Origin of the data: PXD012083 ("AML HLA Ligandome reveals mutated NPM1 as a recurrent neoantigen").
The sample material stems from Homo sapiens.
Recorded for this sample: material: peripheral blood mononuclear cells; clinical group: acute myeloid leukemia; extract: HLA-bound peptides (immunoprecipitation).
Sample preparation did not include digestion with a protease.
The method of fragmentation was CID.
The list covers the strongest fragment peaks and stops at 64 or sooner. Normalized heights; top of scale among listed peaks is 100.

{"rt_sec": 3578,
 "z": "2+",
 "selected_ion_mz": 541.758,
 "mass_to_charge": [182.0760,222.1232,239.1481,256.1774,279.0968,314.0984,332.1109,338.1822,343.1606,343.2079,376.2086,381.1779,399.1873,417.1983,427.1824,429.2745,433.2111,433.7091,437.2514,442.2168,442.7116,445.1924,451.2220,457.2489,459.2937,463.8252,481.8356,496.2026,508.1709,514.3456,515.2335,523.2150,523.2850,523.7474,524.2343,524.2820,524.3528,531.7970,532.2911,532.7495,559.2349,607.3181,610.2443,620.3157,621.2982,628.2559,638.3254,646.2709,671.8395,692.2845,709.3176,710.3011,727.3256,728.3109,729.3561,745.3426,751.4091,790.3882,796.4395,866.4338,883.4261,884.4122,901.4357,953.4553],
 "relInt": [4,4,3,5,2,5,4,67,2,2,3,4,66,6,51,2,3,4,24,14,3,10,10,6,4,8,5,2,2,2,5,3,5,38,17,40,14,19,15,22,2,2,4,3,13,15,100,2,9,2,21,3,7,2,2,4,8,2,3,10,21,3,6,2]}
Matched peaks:
638.3254 y5
338.1822 y2
427.1824 b4-18
524.2820 y4
437.2514 y3
532.7495 prec-18^2
883.4261 b8-18
628.2559 b6-18
442.2168 b8-18^2
621.2982 y5-17
866.4338 y7
445.1924 b4
451.2220 b8^2
751.4091 y6
727.3256 b7-18
417.1983 a4
901.4357 b8
457.2489 internal NSVR
256.1774 internal VR
314.0984 b3-18
332.1109 b3
745.3426 b7
442.7116 b8-17^2
620.3157 y5-18
884.4122 b8-17
376.2086 y6^2
728.3109 b7-17
343.1606 internal DIN
559.2349 b5
343.2079 internal SVR
646.2709 b6
Best candidate: ESDINSVRY (prob. 99%)
Modifications: none
Monoisotopic mass: 1081.5040 Da
Matched intensity: 63%
Protein: Guanine nucleotide-binding protein subunit beta-5 (GNB5, O14775)
Organism: Homo sapiens